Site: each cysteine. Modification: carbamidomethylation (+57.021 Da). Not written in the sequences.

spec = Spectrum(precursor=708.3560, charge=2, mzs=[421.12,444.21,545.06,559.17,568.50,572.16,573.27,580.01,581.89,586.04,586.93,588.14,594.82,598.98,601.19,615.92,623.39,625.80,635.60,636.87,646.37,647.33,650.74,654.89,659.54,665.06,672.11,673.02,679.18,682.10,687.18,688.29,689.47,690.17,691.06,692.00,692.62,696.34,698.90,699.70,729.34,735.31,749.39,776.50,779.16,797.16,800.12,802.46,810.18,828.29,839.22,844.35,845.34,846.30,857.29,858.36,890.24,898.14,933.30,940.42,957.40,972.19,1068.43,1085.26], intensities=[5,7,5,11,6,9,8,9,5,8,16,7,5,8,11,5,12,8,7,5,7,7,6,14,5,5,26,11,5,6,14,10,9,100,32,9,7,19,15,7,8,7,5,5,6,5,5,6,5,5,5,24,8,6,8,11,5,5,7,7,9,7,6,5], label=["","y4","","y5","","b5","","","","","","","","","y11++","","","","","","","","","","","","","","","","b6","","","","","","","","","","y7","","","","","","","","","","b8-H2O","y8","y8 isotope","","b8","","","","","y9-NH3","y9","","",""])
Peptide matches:
1) DVDEIDGLDIGVR (prob. 99%)
PTMs: none; Calculated monoisotopic mass: 1414.6940 Da; Matched intensity: 19%; Source protein: 4-hydroxy-4-methyl-2-oxoglutarate aldolase (KP509_04G069700, A0A8T2UXW9); Residues: 104-116; Organism: Ceratopteris richardii; Observed mass: 1414.697 Da; Residues the ladder does not order: D1-V2, D3-E4, G7-L8, I10-R13

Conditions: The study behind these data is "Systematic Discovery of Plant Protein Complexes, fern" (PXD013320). The sample was obtained from Ceratopteris richardii. The sample: run type: fraction series; material: frond extract; extract: native extract, size exclusion chromatography. The digest was prepared with trypsin. Analysis was carried out on Orbitrap Fusion. The fragment scans are low resolution (about ±0.5 m/z).